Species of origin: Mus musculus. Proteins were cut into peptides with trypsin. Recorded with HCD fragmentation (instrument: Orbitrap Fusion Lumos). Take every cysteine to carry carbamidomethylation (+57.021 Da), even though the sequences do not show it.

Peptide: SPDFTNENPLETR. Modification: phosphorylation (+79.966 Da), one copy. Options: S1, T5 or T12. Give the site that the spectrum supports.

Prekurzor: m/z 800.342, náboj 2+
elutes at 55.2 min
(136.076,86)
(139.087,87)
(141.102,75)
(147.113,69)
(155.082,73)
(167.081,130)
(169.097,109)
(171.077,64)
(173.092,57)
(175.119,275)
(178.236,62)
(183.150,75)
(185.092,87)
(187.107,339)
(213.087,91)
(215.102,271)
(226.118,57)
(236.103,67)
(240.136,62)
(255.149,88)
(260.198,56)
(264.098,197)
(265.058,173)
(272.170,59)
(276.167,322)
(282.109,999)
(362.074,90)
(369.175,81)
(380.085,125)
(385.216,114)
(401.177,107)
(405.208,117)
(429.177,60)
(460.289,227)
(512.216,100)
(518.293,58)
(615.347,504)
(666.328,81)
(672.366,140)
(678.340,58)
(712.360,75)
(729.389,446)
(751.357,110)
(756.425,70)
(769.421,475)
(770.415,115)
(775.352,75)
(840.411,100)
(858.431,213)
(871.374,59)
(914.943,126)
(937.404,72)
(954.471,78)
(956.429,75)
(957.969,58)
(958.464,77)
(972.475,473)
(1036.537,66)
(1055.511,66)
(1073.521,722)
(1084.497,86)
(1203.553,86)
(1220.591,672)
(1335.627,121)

The assignment to S1 agrees with b2 at 265.058, y9 at 1073.521 and y10 at 1220.591, while the assignment to T5 does not. Ion evidence (y5 at 615.347, y9 at 1073.521 and y10 at 1220.591) fits S1, not T12. The position is S1, as in S(+79.97)PDFTNENPLETR.

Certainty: almost certain
Peak assignments: {"y1": 175.119, "y2": 276.167, "y3": 405.208, "y4": 518.293, "y5": 615.347, "y6": 729.389, "y7": 858.431, "y8": 972.475, "y9": 1073.521, "y10": 1220.591, "y11": 1335.627, "b2": 265.058, "b3": 380.085, "y6-NH3": 712.360, "y8-H2O": 954.471, "y9-H2O": 1055.511, "y10-NH3": 1203.553, "b2-H3PO4": 167.081, "b3-H3PO4": 282.109, "b3-H2O": 362.074, "b4-H3PO4": 429.177, "PD-CO internal": 185.092, "PD internal": 213.087}